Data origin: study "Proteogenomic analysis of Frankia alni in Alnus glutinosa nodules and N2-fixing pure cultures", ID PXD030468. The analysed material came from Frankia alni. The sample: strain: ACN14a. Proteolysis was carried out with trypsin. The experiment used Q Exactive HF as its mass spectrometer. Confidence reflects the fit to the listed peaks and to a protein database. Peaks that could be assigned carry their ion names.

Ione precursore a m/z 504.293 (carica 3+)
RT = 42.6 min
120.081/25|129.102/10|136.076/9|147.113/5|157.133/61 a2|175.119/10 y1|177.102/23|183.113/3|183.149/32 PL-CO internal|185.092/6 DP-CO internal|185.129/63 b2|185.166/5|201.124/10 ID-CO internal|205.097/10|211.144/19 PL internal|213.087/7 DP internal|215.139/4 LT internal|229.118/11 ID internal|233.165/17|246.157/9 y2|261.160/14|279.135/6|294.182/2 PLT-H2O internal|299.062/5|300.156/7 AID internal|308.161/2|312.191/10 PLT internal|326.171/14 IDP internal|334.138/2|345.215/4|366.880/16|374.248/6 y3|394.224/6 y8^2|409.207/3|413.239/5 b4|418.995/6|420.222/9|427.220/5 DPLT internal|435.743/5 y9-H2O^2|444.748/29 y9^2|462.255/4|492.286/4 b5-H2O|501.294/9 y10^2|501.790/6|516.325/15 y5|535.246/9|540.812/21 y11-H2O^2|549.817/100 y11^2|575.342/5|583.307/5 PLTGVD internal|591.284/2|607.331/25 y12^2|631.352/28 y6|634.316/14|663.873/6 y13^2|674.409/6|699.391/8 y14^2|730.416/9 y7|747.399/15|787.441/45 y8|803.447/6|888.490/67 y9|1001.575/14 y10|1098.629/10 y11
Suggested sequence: IAIDPLTGVDAAKAR
Estimated probability: 99%
Modifications: none; Calculated monoisotopic mass: 1509.8515 Da; Share of listed intensity explained: 74%; Backbone bonds with an ion: 13 of 14; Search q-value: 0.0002; From protein: Succinate--CoA ligase [ADP-forming] subunit beta (sucC, Q0RRK0); Protein positions: 156-170; Species: Frankia alni; Measured neutral mass: 1509.857 Da; Order taken from the database: none